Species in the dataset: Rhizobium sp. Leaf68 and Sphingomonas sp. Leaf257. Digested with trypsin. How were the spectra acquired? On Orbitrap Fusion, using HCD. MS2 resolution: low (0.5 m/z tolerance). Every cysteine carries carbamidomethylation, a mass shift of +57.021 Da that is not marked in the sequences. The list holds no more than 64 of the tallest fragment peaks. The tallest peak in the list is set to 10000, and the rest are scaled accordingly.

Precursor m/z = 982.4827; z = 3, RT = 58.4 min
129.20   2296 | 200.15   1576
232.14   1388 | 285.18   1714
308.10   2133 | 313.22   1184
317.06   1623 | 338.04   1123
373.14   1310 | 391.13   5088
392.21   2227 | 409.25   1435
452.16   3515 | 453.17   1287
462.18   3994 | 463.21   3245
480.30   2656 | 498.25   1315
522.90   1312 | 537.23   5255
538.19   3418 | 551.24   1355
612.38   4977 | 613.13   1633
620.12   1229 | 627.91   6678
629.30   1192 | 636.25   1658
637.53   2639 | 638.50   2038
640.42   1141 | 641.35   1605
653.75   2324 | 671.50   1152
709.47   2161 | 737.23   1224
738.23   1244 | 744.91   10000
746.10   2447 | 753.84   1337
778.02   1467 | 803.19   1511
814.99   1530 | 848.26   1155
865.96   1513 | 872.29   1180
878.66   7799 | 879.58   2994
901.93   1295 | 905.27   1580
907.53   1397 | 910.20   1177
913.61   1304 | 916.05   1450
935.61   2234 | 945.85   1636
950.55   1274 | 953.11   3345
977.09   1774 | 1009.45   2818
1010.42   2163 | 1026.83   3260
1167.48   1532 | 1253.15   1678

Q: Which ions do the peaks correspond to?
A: 232.14 is y2 +GR; 452.16 is y8²⁺; 627.91 is y12²⁺; 744.91 is y14²⁺ +AY; 953.11 is y18²⁺; 1026.83 is y19²⁺ +F; 1167.48 is y22²⁺ +PGQ; 1253.15 is y24²⁺ +GN; 878.66 is y25³⁺ +K; 200.15 is b3 +AAG; 313.22 is b4 +L; 498.25 is b6 +KG; 612.38 is b7 +N; 480.30 is b6-H2O; 285.18 is a4; 709.47 is b8 or y13²⁺

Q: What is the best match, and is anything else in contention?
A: AAGLKGNPGQFFGPDAYPPSAQREGAEGR, probability 0.99